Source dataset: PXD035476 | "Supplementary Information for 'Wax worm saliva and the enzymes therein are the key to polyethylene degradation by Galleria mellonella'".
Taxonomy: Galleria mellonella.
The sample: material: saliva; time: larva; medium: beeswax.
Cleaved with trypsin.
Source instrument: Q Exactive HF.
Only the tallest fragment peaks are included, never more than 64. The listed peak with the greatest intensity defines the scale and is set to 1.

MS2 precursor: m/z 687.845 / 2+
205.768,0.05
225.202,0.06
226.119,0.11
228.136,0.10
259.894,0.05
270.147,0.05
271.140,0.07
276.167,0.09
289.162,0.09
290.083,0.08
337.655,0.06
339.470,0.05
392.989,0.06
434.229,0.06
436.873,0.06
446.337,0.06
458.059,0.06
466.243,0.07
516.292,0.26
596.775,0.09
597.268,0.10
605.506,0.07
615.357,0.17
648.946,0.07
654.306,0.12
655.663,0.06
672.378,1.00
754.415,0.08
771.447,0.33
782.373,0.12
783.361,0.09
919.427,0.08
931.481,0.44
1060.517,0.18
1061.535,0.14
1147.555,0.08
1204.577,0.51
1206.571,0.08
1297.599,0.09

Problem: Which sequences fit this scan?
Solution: AVGSEC[+57.0215]VGVNINR
ID confidence: firm, 99%
Lower-ranked matches: -

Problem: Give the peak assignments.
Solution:
228.136 b3+
271.140 internal-GVN
289.162 y2+
290.083 internal-EC[+57.0215]
466.243 y8++
516.292 y4+
615.357 y5+
672.378 y6+
754.415 y7-NH3+
771.447 y7+
931.481 y8+
1060.517 y9+
1147.555 y10+
1204.577 y11+

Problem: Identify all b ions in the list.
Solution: b3.

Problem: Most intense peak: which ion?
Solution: The ion y6+ gives the peak at m/z 672.378; it corresponds to the last 6 residues (GVNINR), charge 1+.

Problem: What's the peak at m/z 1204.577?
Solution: m/z: 1204.577 | Ion: y11+ | Description: the last 11 residues (GSECVGVNINR), charge 1+

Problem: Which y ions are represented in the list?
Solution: y2, y4, y5, y6, y7, y8, y9, y10 and y11.